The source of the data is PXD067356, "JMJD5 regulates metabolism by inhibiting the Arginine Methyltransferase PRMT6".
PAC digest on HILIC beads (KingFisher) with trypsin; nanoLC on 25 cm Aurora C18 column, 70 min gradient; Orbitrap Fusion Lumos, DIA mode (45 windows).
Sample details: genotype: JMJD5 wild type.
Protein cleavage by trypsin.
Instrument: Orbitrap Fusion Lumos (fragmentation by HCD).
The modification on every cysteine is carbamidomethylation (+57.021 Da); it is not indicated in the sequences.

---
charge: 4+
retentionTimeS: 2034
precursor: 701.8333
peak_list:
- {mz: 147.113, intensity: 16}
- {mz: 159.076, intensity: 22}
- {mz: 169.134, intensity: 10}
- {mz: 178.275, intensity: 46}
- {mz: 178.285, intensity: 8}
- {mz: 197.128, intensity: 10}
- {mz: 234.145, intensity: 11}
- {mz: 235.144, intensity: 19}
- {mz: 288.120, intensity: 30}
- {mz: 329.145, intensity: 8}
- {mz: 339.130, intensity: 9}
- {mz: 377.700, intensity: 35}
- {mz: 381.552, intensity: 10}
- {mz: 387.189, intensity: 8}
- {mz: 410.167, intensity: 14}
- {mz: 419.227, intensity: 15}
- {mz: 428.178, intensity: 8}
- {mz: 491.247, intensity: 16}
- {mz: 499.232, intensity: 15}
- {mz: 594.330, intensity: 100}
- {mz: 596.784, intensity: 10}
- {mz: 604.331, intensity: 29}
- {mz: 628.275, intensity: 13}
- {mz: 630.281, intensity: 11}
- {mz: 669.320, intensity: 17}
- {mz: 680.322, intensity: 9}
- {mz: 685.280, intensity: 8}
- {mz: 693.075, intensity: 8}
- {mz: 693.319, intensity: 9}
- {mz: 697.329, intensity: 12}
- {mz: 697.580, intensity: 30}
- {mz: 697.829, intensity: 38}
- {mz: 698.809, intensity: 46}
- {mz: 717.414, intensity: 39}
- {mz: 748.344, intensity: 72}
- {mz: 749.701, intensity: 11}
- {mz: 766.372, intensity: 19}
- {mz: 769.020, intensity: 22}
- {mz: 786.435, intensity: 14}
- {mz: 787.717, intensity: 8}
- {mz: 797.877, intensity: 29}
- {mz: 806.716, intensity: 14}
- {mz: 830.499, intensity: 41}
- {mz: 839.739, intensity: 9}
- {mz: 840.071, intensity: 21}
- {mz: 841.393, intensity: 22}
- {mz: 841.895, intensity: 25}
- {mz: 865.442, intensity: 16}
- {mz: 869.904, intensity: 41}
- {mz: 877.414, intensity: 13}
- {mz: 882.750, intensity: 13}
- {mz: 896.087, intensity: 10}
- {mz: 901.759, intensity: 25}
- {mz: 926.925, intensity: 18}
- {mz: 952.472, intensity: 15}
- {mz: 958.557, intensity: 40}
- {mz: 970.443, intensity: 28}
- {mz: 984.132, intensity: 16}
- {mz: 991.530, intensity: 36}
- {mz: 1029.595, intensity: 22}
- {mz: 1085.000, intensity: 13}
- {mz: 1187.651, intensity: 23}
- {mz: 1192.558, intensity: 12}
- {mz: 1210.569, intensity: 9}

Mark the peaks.
y1 +K	147.113
y2 +S	234.145
y5 +SCF	628.275
y10++	630.281
y11++ +H	698.809
y12++ +V	748.344
y12+++	499.232
y13++ +V	797.877
y14++ +S	841.393
y15++ +G	869.904
y16++ +N	926.925
y17++ +S	970.443
y18+++ +V	680.322
y20+++ +HE	769.020
y21+++ +L	806.716
y22+++ +V	839.739
y23+++ +E	882.750
y24+++ +G	901.759
b2 +TG	159.076
b3 +E	288.120
b4 +V	387.189
b7 +LHE	766.372
b8 +V	865.442
b9 +S	952.472
b12 +NGS	1210.569
b12-H2O	1192.558
b12-H2O++	596.784
prec-H2O++++	697.329
prec-NH3++++	697.580
prec-NH3++++ 13C	697.829
y22+++ 13C	840.071
y14++ 13C	841.895

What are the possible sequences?
TGEVLHEVSNGSVVHRLCSDSCFSK
Conf.: 99%